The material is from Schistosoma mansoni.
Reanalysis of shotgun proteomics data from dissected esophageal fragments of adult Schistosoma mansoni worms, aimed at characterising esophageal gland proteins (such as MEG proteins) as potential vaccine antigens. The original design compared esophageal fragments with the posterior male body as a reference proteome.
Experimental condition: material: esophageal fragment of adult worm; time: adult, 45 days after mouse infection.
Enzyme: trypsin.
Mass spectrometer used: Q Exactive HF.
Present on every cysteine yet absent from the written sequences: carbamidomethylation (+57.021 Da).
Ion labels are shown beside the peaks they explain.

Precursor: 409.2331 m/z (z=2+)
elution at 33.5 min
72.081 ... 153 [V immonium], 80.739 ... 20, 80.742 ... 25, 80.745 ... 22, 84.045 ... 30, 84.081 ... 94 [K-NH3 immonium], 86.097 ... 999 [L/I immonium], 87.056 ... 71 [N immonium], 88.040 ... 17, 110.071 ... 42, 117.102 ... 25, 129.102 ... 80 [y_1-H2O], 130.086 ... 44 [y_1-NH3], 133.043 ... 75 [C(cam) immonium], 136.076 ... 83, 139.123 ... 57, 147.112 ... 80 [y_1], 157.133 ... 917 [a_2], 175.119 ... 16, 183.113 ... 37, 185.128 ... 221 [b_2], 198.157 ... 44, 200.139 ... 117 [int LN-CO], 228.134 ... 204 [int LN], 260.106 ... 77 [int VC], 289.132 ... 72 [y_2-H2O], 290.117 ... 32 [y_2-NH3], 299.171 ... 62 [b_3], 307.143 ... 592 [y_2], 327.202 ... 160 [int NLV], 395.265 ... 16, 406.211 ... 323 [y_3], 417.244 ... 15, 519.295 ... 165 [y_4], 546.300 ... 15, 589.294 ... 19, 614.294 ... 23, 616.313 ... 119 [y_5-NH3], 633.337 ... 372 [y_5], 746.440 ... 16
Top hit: ALNLVCK
Probability correct: 99%
Modifications: only the fixed ones | Molecular formula: C35H64N10O10S | Theoretical neutral mass: 816.4528 Da | Mass error: -1.4 ppm | Matched intensity: 91% | Bond coverage: 5 of 6 | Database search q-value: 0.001 | Protein's organism: Schistosoma mansoni